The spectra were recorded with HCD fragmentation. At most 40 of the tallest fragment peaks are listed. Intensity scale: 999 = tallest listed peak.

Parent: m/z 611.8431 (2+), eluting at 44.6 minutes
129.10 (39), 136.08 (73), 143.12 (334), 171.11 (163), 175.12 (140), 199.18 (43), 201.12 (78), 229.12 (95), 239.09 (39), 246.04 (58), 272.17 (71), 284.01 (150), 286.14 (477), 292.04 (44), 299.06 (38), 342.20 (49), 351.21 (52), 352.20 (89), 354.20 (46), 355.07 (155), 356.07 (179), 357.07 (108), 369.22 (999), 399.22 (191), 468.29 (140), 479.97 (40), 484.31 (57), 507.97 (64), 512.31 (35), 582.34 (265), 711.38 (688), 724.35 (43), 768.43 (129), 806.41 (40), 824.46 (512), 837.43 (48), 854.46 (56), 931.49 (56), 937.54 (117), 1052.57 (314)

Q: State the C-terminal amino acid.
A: It is arginine (R).

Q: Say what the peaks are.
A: y(1) at 175.12 | y(2) at 272.17 | y(3) at 369.22 | y(4) at 468.29 | y(5) at 582.34 | y(6) at 711.38 | y(7) at 824.46 | y(8) at 937.54 | y(9) at 1052.57 | b(2) at 171.11 | b(3) at 286.14 | b(4) at 399.22 | b(5) at 512.31 | b(8) at 854.46 | y(3)-H2O at 351.21 | y(3)-NH3 at 352.20 | b(8)-NH3 at 837.43 | a(2) at 143.12 | a(5) at 484.31 | int(ID-CO) at 201.12 | int(ID) at 229.12 | int(IDL) at 342.20

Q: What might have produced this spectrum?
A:
1) GIDLLENVPPR: 99%

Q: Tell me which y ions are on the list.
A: y1, y2, y3, y4, y5, y6, y7, y8 and y9.

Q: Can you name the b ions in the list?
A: b2, b3, b4, b5 and b8.

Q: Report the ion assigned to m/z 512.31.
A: m/z 512.31 represents b(5), namely the first 5 residues (GIDLL), charge 1+.

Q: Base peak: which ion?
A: The identity of the m/z 369.22 peak is y(3): the last 3 residues (PPR), charge 1+.